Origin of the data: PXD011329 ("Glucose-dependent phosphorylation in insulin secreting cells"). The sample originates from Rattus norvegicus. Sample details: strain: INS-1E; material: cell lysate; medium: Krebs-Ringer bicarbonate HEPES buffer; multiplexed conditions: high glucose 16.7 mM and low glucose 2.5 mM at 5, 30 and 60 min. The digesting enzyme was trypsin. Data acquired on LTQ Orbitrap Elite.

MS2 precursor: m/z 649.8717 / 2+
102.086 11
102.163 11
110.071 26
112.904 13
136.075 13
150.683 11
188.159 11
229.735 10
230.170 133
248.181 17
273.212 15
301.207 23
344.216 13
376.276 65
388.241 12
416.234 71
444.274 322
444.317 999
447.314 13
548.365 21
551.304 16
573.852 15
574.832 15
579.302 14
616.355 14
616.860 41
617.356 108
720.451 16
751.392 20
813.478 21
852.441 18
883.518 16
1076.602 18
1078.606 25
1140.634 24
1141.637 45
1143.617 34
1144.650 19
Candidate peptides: {"[+229.1629]-ADYTATAK[+229.1629]": "high"}
Molecular formula: C52[13C]8H97N11[15N]2O18
Calculated monoisotopic mass: 1297.7284 Da
Error: +0.4 ppm
Intensity explained: 20%
Backbone bonds with an ion: 6 of 7
Source protein: Neural proliferation differentiation and control protein 1 (Npdc1, F7EWX9)
Residues: 224-231
Neutral mass: 1297.729 Da
Identified fragments: imm Y 136.075 | cleaved tag 230.170 | a1+ 273.212 | b1+ 301.207 | y1+ 376.276 | a2+ 388.241 | b2+ 416.234 | y2+ 447.314 | y3+ 548.365 | a3+ 551.304 | b3+ 579.302 | y5+ 720.451 | b5+ 751.392 | b6+ 852.441 | y6+ 883.518